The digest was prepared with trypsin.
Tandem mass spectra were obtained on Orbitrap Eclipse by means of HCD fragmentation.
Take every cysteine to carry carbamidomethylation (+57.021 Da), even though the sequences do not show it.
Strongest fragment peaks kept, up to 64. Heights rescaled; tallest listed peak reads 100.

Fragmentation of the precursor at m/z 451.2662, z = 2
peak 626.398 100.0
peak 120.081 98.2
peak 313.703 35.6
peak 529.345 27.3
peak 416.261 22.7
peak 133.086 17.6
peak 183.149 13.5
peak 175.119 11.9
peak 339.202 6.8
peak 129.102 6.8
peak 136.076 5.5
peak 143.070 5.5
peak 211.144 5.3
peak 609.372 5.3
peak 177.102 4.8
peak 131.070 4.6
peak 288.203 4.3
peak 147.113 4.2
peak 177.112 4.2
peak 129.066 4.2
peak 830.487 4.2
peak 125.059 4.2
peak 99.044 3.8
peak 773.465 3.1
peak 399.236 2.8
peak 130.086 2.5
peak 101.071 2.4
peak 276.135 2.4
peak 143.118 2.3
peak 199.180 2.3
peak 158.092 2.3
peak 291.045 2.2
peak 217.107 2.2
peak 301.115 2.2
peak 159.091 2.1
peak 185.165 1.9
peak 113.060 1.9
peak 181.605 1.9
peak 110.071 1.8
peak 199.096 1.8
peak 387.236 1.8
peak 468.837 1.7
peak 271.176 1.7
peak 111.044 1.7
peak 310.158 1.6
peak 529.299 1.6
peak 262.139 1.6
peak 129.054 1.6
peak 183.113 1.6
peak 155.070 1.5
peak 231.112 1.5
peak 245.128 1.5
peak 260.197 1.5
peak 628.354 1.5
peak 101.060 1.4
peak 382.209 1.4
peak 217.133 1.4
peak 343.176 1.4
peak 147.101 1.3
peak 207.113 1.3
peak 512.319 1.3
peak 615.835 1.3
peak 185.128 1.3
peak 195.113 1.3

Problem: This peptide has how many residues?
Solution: A total of 8 residues.

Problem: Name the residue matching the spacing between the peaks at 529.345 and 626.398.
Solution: With a residue mass of 97.053, proline (P) matches the gap of 97.053.

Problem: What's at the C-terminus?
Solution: R, that is, arginine.

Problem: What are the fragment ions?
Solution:
  175.119 y1 +R
  288.203 y2 +L
  416.261 y3 +Q
  529.345 y4 +L
  626.398 y5 +P
  313.703 y5++
  773.465 y6 +F
  387.236 y6++
  830.487 y7 +G
  129.066 b2 +AG
  276.135 b3 +F
  158.092 y1-NH3
  271.176 y2-NH3
  399.236 y3-NH3
  512.319 y4-NH3
  609.372 y5-NH3
  101.071 a2
  183.149 internal PL-CO
  211.144 internal PL
  217.133 internal FP-CO
  245.128 internal FP
  339.202 internal PLQ
  120.081 imm. F

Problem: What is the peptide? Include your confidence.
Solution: AGFPLQLR
Posterior probability: 99%
Other candidates: none found

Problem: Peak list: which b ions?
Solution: b2 and b3.

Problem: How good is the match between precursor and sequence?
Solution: Theoretical m/z 451.2663; mass error -0.3 ppm.